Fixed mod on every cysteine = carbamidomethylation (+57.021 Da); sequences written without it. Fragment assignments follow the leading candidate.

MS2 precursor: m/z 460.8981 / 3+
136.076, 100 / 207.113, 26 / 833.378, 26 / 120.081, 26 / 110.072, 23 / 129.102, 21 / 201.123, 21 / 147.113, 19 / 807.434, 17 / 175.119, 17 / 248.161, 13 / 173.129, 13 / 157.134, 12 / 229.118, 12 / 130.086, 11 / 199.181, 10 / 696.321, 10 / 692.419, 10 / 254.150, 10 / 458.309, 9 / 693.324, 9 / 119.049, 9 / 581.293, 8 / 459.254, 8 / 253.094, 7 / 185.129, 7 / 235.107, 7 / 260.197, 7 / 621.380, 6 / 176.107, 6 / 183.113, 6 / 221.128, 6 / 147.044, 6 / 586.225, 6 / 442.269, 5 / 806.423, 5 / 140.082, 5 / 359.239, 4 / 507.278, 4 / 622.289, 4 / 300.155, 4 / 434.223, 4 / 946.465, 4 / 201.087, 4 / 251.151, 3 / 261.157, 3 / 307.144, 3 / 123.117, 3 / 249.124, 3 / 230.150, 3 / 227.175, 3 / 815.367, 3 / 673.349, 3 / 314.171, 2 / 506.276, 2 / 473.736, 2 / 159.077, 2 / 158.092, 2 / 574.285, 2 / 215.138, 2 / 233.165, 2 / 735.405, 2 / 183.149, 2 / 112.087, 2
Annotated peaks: 147.113 -> y1+ +K, 248.161 -> y2+ +T, 434.223 -> y4+ +GE, 581.293 -> y5+ +F, 696.321 -> y6+ +D, 833.378 -> y7+ +H, 946.465 -> y8+ +I, 473.736 -> y8++, 235.107 -> b2+ +YA, 129.102 -> y1-H2O+, 130.086 -> y1-NH3+, 230.150 -> y2-H2O+, 815.367 -> y7-H2O+, 207.113 -> a2+, 159.077 -> internal-AS, 173.129 -> internal-SL-CO, 183.113 -> internal-SL-H2O, 199.181 -> internal-LI-CO, 201.123 -> internal-SL, 227.175 -> internal-LI, 251.151 -> internal-IH, 253.094 -> internal-HD, 110.072 -> immonium H, 120.081 -> immonium F, 136.076 -> immonium Y
Suggested sequence: YASLIHDFGETK (confidence 99%)
PTMs: none; Elemental formula: C63H93N15O20; Monoisotopic mass: 1379.6721 Da; Precursor mass error: +0.2 ppm; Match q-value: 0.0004; Observed mass: 1379.672 Da; Order not fixed by the main ion series: Y1-A2, S3-L4, G9-E10

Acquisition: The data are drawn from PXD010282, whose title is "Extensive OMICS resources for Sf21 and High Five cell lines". Organisms in this study: Spodoptera frugiperda and Trichoplusia ni. Experimental condition: strain: Sf21; material: cells; extract: tryptic peptides, high pH reversed-phase prefractionated; method: MaxQuant Andromeda peak list, HCD FTMS. Peptides were produced with trypsin as the protease. Multiply charged fragments may be listed at their singly charged m/z, since the data were charge-deconvoluted.